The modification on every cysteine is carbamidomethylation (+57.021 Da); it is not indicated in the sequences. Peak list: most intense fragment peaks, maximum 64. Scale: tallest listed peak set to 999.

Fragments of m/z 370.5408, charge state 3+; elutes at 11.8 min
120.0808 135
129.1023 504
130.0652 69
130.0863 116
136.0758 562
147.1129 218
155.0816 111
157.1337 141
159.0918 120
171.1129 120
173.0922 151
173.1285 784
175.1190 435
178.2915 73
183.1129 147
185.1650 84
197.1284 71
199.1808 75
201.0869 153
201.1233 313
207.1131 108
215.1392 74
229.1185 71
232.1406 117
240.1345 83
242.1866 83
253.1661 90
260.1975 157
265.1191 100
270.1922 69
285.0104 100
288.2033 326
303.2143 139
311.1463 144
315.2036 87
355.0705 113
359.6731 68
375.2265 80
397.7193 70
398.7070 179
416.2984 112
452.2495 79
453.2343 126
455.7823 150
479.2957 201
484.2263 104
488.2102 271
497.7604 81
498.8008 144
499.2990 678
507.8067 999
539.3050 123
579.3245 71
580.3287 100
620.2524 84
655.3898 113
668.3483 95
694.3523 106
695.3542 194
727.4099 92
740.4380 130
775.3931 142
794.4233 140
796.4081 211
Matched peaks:
m/z 173.13: a2
m/z 175.12: y1
m/z 183.11: b2-H2O
m/z 201.12: b2
m/z 270.19: y2-H2O
m/z 288.20: y2
m/z 398.71: y7^2+
m/z 539.31: y4
m/z 668.35: y5
m/z 796.41: y7
ID: SILGAENHLR, high, 99%
Formula: C47H80N16O15
Backbone bonds with an ion: 6 of 9
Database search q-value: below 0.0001
Organism: Mus musculus
Precursor neutral mass: 1108.601 Da

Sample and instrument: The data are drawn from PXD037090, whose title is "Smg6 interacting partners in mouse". Sample: Mus musculus. Experimental condition: material: chromatoid body from testis; genotype: Smg6 germ-cell conditional knockout (Ngn3-Cre); extract: DDX4 immunoprecipitation (chromatoid body isolation). Proteolysis was carried out with trypsin. Acquired on LTQ Orbitrap Elite with HCD.